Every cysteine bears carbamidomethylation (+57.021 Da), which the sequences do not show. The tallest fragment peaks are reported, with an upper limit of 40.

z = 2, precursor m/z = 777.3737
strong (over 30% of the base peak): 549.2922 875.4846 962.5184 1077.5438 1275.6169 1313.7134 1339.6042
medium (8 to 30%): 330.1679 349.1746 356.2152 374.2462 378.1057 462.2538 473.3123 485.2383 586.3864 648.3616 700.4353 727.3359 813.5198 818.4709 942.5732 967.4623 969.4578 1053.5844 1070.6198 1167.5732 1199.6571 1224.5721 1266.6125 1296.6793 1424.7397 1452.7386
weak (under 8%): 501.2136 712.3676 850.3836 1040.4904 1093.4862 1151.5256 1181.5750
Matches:
  TLDM[+15.9949]DSGGIVSLSDK (0.99)
Chemical formula: C63H108N16O27S
Precursor error: +2.4 ppm
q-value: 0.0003
Order taken from the database: T1-L2, G8-I9, S13-K15
Peak identities: {"b3": 330.1679, "y3": 349.1746, "y4": 462.2538, "y5": 549.2922, "y6": 648.3616, "y8": 818.4709, "y9": 875.4846, "y10": 962.5184, "y11": 1077.5438, "y12": 1224.5721, "y13-64": 1275.6169, "y13": 1339.6042}

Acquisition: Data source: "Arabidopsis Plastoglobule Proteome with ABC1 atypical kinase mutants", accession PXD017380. This sample is of Arabidopsis thaliana origin. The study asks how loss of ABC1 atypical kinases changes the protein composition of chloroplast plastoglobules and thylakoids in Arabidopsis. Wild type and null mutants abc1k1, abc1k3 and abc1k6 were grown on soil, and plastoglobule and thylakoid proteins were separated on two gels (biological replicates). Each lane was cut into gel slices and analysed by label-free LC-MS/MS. Sample conditions: strain: Col-0; time: 2.5 weeks growth; medium: soil, 16 hour photoperiod. Proteolysis: trypsin. Instrument used: Q Exactive.